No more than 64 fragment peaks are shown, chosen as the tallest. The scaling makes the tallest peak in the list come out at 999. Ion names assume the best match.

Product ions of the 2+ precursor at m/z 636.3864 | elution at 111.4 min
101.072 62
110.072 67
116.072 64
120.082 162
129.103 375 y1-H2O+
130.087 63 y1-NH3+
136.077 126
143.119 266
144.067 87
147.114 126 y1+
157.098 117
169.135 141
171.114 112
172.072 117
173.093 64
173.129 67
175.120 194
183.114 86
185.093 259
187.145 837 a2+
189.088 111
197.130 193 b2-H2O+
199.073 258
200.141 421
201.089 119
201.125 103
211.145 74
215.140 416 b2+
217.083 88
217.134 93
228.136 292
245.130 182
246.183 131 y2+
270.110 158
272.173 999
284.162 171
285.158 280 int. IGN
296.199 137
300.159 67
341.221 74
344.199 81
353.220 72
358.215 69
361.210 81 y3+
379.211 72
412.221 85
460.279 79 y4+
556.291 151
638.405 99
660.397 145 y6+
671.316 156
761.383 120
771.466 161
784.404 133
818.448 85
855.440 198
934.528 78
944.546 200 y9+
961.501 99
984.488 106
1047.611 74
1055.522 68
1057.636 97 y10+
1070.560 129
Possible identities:
- TLIGNISIVDVK: 99%
Mods: none
Mass error: +6.8 ppm
Explained intensity: 29%
Bonds covered: 7 of 11
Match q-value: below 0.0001
Protein match: Protein SDS23 (SDS24, Q5A744)
Residues: 370-381
Species: Candida albicans
Measured neutral mass: 1270.758 Da
Probable second peptide in the scan: DTAEAIDFFSR (2+), giving y1+ 175.12, b2+ 217.08, y4+ 556.29, y5+ 671.32, y6+ 784.40, y7+ 855.44, y8+ 984.49, y9+ 1055.52

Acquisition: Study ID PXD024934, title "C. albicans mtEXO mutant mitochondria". The specimen is from Candida albicans. Sample conditions: material: isolated mitochondria; extract: FASP trypsin digest. Digestion was done with trypsin. Instrument: LTQ Orbitrap Elite, HCD.